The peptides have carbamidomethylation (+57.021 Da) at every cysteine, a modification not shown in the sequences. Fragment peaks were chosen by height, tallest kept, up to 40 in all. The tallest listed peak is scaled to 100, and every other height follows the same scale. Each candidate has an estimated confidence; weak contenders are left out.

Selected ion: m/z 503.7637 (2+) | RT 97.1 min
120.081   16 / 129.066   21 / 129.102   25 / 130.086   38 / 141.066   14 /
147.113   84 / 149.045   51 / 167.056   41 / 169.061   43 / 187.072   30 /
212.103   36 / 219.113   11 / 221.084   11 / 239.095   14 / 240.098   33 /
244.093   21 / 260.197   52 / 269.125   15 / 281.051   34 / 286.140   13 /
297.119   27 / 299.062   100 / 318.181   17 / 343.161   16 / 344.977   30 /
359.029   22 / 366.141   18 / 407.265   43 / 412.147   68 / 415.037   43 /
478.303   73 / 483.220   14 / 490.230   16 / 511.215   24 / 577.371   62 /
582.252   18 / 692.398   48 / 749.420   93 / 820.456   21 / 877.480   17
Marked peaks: y(1) = 147.113, y(2) = 260.197, y(3) = 407.265, y(4) = 478.303, y(5) = 577.371, y(6) = 692.398, y(7) = 749.420, y(8) = 820.456, y(9) = 877.480, b(2) = 187.072, y(1)-H2O = 129.102, y(1)-NH3 = 130.086, b(2)-H2O = 169.061, b(3)-H2O = 240.098, b(4)-H2O = 297.119, b(5)-H2O = 412.147, b(6)-H2O = 511.215, b(7)-H2O = 582.252, internal-GA = 129.066, internal-AF = 219.113, internal-AGD = 244.093, internal-DVA = 286.140, internal-VAF = 318.181, internal-AGDV = 343.161, immonium F = 120.081
Best match: EGAGDVAFIK
Chance of being right: 99%
Modifications: none
Explained intensity: 67%
Backbone bonds with an ion: 9 of 9
Observed mass: 1005.513 Da
Specificity: one end was not made by the enzyme
Order not shown by the fragments: none

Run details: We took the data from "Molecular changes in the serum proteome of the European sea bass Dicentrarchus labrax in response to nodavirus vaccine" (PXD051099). The analysed material came from Dicentrarchus labrax. Experimental condition: material: blood serum. Proteins were subjected to digestion with trypsin. The measurements were made on Orbitrap Exploris 480.